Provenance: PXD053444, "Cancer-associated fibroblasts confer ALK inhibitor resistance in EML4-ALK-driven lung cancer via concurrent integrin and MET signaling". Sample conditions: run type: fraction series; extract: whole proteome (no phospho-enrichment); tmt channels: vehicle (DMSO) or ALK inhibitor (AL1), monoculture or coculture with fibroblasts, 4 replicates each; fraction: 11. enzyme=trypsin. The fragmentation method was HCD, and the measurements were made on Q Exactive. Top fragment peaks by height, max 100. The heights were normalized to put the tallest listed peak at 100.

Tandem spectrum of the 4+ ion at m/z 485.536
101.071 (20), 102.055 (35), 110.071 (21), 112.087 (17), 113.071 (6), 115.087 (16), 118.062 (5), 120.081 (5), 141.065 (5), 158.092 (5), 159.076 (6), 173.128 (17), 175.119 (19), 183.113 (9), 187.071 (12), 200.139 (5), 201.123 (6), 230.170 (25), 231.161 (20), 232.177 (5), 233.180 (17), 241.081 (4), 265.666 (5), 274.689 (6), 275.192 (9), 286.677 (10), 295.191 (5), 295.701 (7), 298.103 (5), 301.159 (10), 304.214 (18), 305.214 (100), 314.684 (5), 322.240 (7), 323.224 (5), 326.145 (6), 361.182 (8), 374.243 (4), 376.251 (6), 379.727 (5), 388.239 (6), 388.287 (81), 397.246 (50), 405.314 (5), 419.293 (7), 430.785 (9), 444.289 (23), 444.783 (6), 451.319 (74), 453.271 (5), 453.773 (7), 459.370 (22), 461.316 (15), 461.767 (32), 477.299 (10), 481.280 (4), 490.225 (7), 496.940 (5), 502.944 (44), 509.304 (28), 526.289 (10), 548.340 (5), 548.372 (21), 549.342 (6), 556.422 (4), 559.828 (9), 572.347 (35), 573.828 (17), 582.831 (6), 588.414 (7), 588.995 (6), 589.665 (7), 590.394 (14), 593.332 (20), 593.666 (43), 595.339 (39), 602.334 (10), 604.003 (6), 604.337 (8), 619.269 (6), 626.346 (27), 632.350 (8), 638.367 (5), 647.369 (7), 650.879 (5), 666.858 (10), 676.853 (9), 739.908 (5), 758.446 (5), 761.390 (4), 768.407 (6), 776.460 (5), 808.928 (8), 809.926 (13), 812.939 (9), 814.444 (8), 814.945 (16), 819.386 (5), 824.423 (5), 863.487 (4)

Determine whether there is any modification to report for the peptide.
Modified: yes (a TMTpro tag on the N-terminus and a TMTpro tag on K11).

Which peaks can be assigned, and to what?
imm. Q 101.071
imm. E 102.055
imm. R-NH3 112.087
b_1++ 231.161
b_2-NH3++ 286.677
b_2++ 295.191
y_2-NH3++ 295.701
y_2++ 304.214
cleaved tag 305.214
b_4-NH3++ 379.727
b_4++ 388.239
y_4++ 397.246
b_5++ 444.783
y_1 451.319
b_1 461.316
y_5++ 461.767
precursor-NH3++++ 481.280
b_10+++ 496.940
b_6++ 509.304
y_6++ 526.289
b_2-NH3 572.347
b_7++ 573.828
y_7++ 582.831
y_2-NH3 590.394
b_8-H2O++ 593.332
b_8++ 602.334
y_8++ 626.346
b_9++ 666.858
y_10++ 739.908
b_4-NH3 758.446
y_4-NH3 776.460

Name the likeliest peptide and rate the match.
[TMTpro]-RQVSIEEGERK[TMTpro]
Certainty: almost certain, 99%

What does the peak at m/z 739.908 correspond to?
What appears at m/z 739.908 is y_10++, namely the last 10 residues (QVSIEEGERK), charge 2+.